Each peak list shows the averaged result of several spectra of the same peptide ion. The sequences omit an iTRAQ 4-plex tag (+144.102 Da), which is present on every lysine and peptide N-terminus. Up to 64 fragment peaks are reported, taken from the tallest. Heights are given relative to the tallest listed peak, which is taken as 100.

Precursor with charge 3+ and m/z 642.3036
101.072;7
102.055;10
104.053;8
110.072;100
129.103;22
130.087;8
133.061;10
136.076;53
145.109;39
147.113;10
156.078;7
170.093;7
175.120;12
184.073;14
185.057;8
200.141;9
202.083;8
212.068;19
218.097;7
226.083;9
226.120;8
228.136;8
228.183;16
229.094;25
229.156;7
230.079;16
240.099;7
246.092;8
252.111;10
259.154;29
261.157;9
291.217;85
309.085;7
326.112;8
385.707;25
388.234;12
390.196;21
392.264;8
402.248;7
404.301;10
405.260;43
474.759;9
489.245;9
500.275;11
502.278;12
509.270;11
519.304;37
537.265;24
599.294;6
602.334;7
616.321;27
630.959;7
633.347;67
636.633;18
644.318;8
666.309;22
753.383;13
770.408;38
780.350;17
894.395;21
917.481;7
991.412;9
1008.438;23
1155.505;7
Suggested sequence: NMFENNNFHNNNK
How sure: firm, 99%
Modified residues: only the fixed ones; Molecular formula: C76[13C]6H121N25[15N]2O25S; Share of listed intensity explained: 66%; Residues the ladder does not order: none
Assignments:
imm. H 110.072
y1 291.217
y4 633.347
y2 405.260
intact tag 145.109
y5 770.408
y3 519.304
b1 259.154
y4-NH3 616.321
y5 2+ 385.707
int(NN) 229.094
b3 537.265
b7 1008.438
b4 666.309
b6 894.395
b2 390.196
precursor-NH3 3+ 636.633
b5 780.350
y5-NH3 753.383
y3-NH3 502.278
y2-NH3 388.234
a3 509.270
imm. E 102.055
int(HN) 252.111
b7-NH3 991.412
imm. M 104.053
y6 917.481
b8 1155.505

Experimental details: Sample source (organism): Plasmodium falciparum. For these spectra the fragmentation method was HCD.